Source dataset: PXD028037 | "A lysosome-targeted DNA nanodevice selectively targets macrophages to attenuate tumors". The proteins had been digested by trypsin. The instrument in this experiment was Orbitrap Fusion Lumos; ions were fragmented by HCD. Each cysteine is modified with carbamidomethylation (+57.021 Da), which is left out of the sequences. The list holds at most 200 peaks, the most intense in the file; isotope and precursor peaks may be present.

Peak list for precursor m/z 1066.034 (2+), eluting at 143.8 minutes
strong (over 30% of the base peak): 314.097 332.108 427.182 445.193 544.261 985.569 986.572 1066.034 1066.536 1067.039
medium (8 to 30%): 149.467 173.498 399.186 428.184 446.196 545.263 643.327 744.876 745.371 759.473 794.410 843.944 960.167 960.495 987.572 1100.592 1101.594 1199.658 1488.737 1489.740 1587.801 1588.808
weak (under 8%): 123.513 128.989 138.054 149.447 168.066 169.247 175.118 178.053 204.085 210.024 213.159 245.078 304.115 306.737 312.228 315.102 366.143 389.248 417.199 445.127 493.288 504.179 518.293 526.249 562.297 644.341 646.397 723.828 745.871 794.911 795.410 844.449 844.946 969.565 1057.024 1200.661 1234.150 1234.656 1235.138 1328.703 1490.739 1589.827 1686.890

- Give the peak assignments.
  985.57: y8, 445.19: b4, 544.26: b5, 427.18: b4-H2O, 1066.54: parent^2 13C, 1067.04: parent^2 13C2, 1066.03: parent^2, 986.57: y8 13C, 314.10: b3-H2O, 332.11: b3, 643.33: b6, 1100.59: y9, 1488.74: y12, 1587.80: y13, 744.88: y12^2, 446.20: b4 13C, 545.26: b5 13C, 745.37: y12^2 13C, 794.41: y13^2, 1489.74: y12 13C, 1199.66: y10, 1588.81: y13 13C, 428.18: b4-H2O 13C, 1101.59: y9 13C, 987.57: y8 13C2, 843.94: y14^2, 759.47: y6, 1328.70: y11, 1686.89: y14, 304.12: a3, 518.29: y4, 175.12: y1, 504.18: internal CEVD, 417.20: a4, 646.40: y5, 1200.66: y10 13C, 315.10: b3-H2O 13C, 844.45: y14^2 13C, 794.91: y13^2 13C, 213.16: internal LV, 795.41: y13^2 13C2, 1490.74: y12 13C2, 389.25: y3, 745.87: y12^2 13C2, 312.23: internal LVV, 1057.02: parent-H2O^2, 844.95: y14^2 13C2, 526.25: b5-H2O, 245.08: b2

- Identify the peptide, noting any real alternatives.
  1. [+42.0106]-SDSLVVCEVDPELKETLR | confident